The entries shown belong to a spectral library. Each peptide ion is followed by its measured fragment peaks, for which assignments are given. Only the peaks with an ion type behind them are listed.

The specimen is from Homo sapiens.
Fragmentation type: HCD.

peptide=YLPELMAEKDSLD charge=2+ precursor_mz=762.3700
[102.055, 22] "E immonium"
[134.045, 11] "y(1)"
[136.076, 95] "Y immonium"
[247.130, 10] "y(2)"
[249.160, 100] "a(2)"
[277.155, 22] "b(2)"
[340.187, 70] "int. LPE"
[444.245, 11] "int. KDSL"
[471.227, 13] "int. PELM"
[503.255, 4] "b(4)"
[542.266, 11] "int. PELMA"
[577.285, 26] "y(5)"
[588.341, 11] "a(5)"
[615.285, 8] "y(11)-H2O++"
[616.338, 4] "b(5)"
[624.295, 68] "y(11)++"
[671.310, 18] "int. PELMAE"
[688.321, 9] "y(6)-H2O"
[706.320, 20] "y(6)"
[777.362, 43] "y(7)"
[908.404, 42] "y(8)"
[1021.491, 38] "y(9)"
[1150.527, 16] "y(10)"
[1247.585, 54] "y(11)"
[1277.616, 10] "b(11)"
Confidence: 99%

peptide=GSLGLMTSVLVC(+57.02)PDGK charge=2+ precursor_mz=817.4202
[104.053, 8] "M immonium"
[129.102, 27] "y(1)-H2O"
[130.086, 9] "y(1)-NH3"
[143.117, 9] "int. LG-CO"
[147.113, 14] "y(1)"
[171.113, 15] "int. LG"
[201.123, 10] "int. SL"
[204.134, 25] "y(2)"
[240.133, 9] "b(3)-H2O"
[297.156, 14] "b(4)-H2O"
[315.165, 35] "b(4)"
[398.204, 10] "y(4)-H2O"
[400.256, 27] "a(5)"
[410.240, 9] "b(5)-H2O"
[416.212, 68] "y(4)"
[428.249, 11] "b(5)"
[576.242, 100] "y(5)"
[675.313, 41] "y(6)"
[788.395, 39] "y(7)"
[887.469, 12] "y(8)"
[974.495, 54] "y(9)"
[1075.545, 81] "y(10)"
[1206.579, 80] "y(11)"
[1376.672, 13] "y(13)"
Confidence: 98%

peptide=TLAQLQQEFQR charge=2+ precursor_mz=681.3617
[157.133, 6] "int. LA-CO"
[175.119, 17] "y(1)"
[185.128, 6] "int. LA"
[187.144, 95] "a(2)"
[197.128, 6] "b(2)-H2O"
[200.102, 30] "int. AQ"
[214.155, 5] "int. QL-CO"
[215.139, 63] "b(2)"
[242.149, 10] "int. QL"
[249.122, 5] "int. EF-CO"
[257.123, 7] "int. QQ"
[268.165, 7] "b(3)-H2O"
[277.118, 6] "int. EF"
[286.176, 19] "b(3)"
[313.186, 17] "int. LAQ"
[370.207, 5] "int. QLQ"
[396.223, 6] "b(4)-H2O"
[414.235, 16] "b(4)"
[450.245, 21] "y(3)"
[499.320, 3] "a(5)"
[509.307, 5] "b(5)-H2O"
[527.317, 7] "b(5)"
[529.772, 13] "y(8)-H2O++"
[538.776, 6] "y(8)++"
[565.782, 7] "y(9)-NH3++"
[579.286, 27] "y(4)"
[690.320, 8] "y(5)-NH3"
[707.346, 55] "y(5)"
[817.388, 8] "y(6)-H2O"
[818.382, 19] "y(6)-NH3"
[835.404, 98] "y(6)"
[931.470, 10] "y(7)-NH3"
[948.487, 100] "y(7)"
[1042.516, 5] "b(9)-NH3"
[1059.517, 14] "y(8)-NH3"
[1076.549, 45] "y(8)"
[1130.562, 11] "y(9)-NH3"
[1147.584, 82] "y(9)"
Confidence: 99%